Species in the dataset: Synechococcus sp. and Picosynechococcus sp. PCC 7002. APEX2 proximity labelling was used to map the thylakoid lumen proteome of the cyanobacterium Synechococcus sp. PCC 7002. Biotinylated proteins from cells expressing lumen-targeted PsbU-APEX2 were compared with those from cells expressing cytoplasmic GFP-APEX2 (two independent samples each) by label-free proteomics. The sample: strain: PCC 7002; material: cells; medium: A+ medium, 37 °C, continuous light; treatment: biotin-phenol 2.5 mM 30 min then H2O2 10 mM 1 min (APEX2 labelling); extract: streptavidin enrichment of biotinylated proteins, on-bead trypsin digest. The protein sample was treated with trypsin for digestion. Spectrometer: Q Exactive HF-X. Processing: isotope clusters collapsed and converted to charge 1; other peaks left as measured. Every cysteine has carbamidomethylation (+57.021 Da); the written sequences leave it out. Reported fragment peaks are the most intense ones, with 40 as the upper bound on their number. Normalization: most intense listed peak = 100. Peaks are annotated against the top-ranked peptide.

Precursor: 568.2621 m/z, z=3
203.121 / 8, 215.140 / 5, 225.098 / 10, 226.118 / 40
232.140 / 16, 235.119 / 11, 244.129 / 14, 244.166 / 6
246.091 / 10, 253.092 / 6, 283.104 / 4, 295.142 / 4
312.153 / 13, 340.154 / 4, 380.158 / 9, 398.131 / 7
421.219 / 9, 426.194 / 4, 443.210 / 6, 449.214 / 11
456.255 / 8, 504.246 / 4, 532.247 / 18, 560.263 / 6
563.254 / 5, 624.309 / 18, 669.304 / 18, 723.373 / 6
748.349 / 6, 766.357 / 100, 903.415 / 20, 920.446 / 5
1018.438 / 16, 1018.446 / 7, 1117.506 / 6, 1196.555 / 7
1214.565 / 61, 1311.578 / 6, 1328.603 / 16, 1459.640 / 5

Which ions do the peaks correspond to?
y2 +GR at 232.140, y6 at 532.247, y7 +H at 669.304, y8 +P at 766.357, y9 +H at 903.415, y10 +D at 1018.446, y11 +V at 1117.506, y12 +P at 1214.565, y13 +N at 1328.603, y14 +M at 1459.640, b3 +GSV at 244.129, y8-H2O at 748.349, y9-H2O^2+ at 443.210, y12-H2O at 1196.555, y13-NH3 at 1311.578, b3-H2O at 226.118, internal DH-CO at 225.098, internal HP at 235.119, internal MN at 246.091, internal DH at 253.092, internal PVD at 312.153, internal NPVD at 426.194, internal PVDH at 449.214

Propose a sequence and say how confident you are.
GSVMNPVDHPHGGGEGR
Assignment confidence: high, 99%

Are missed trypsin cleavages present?
No missed sites.

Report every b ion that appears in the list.
b3.

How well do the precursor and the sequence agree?
The calculated m/z comes out at 568.2620, for an error of +0.2 ppm.

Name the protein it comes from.
Large ribosomal subunit protein uL2 (rplB, B1XJT6, Picosynechococcus sp.), residues 222 to 238; it is shared, with other genes numbering 1.